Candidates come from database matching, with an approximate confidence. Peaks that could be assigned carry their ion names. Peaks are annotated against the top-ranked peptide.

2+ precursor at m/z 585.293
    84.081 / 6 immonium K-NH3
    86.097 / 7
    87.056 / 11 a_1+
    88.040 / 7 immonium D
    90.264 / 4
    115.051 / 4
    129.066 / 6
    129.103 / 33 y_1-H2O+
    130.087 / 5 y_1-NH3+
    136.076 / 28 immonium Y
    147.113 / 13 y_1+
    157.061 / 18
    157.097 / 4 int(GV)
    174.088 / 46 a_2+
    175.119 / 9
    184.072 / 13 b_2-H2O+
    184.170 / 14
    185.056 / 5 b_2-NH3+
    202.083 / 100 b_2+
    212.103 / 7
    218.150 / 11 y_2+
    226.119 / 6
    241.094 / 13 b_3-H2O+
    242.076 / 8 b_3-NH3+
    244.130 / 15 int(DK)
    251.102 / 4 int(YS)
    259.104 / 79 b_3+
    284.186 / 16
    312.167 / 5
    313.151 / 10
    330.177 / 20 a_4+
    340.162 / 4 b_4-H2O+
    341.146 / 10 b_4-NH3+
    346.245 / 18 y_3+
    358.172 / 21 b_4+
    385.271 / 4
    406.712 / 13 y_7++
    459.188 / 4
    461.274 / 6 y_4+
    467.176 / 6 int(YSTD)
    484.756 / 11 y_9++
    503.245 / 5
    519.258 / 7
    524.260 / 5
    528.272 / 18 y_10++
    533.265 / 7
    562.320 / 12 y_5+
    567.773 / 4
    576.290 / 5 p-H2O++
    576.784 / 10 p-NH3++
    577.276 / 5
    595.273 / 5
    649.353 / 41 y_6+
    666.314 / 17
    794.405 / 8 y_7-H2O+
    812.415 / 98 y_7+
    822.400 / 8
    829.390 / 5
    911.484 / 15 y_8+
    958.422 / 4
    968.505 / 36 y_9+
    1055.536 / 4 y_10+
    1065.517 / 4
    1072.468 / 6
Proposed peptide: NSGVYSTDKAK, very strong, 99%
PTMs: none
Formula: C49H80N14O19
Theoretical neutral mass: 1168.5724 Da
Explained intensity: 79%
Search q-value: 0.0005
Protein match: Imm downregulated 23 (Esi_0085_0010, D7G7Q2)
Residues: 115-125
Precursor neutral mass: 1168.571 Da
Order taken from the database: none

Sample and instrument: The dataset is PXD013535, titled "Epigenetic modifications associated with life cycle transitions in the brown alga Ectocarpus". Sample species: Ectocarpus siliculosus. Sample conditions: strain: Ec32; material: histones from isolated nuclei; extract: acid-extracted histones, SDS-PAGE gel band, protease digest. Enzymatic digestion was performed using trypsin. The instrument was Q Exactive HF-X, and the fragmentation method was HCD.